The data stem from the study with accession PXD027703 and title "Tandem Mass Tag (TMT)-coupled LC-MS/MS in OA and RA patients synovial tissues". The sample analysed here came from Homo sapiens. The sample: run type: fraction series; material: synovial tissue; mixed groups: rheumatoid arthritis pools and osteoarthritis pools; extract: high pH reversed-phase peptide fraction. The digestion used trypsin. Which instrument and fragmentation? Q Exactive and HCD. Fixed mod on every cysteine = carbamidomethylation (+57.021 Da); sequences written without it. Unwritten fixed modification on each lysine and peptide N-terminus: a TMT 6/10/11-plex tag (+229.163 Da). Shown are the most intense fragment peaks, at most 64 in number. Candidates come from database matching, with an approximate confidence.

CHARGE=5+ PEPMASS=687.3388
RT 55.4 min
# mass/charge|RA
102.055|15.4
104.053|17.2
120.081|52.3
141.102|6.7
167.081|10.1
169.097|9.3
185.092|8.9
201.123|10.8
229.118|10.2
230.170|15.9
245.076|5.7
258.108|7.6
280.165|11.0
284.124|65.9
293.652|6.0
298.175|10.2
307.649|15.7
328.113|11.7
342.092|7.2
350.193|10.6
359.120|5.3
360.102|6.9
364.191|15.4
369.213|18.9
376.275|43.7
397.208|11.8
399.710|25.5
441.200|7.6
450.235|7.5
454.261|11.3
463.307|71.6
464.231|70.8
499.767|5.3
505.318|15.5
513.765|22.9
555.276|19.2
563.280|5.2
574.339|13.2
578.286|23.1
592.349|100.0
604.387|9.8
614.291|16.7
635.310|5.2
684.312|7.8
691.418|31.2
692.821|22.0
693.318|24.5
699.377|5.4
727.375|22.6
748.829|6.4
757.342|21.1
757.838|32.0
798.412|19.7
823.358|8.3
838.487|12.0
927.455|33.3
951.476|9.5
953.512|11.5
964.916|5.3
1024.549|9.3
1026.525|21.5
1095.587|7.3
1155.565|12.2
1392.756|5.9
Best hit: SHCIAEVENDEMPADLPSLAADFVESK
Assignment confidence: 0.99
PTMs: only the fixed ones; Precursor error: -1.6 ppm; Explained intensity: 90%; Bond coverage: 19 of 26; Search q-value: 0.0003; Protein match: Albumin (ALB, P02768); Location: 311-337; Organism: Homo sapiens; Precursor neutral mass: 3431.658 Da; Order taken from the database: S1-H2, M12-L16, P17-L19
Fragment matches: 592.349 = y3 | 463.307 = y2 | 464.231 = b6^2+ | 284.124 = int(PAD) | 120.081 = imm F | 376.275 = y1 | 927.455 = b6 | 757.838 = b11^2+ 13C | 691.418 = y4 | 399.710 = b5^2+ | 693.318 = b10^2+ 13C | 578.286 = b8^2+ | 513.765 = b7^2+ | 727.375 = b4 | 692.821 = b10^2+ | 1026.525 = b7 | 757.342 = b11^2+ | 798.412 = b5 | 555.276 = int(PSLAAD) | 369.213 = int(PSLA) | 104.053 = imm M | 614.291 = b3 | 230.170 = intact tag | 307.649 = b3^2+ | 102.055 = imm E | 364.191 = b4^2+ | 574.339 = y3-H2O | 1155.565 = b8 | 838.487 = y5 | 397.208 = int(PADL) | 953.512 = y6 | 454.261 = b2 | 280.165 = int(LPS-H2O) | 201.123 = int(SL) | 298.175 = int(LPS) | 229.118 = int(EV) | 167.081 = int(PS-H2O) | 169.097 = int(PA) | 1024.549 = y7 | 185.092 = int(PS) | 684.312 = b10-NH3^2+ | 258.108 = int(AAD) | 1095.587 = y8 | 141.102 = int(PA-CO) | 748.829 = b11-NH3^2+ | 1392.756 = y11 | 245.076 = int(DE) | 699.377 = a4 | 359.120 = int(END) | 635.310 = b9^2+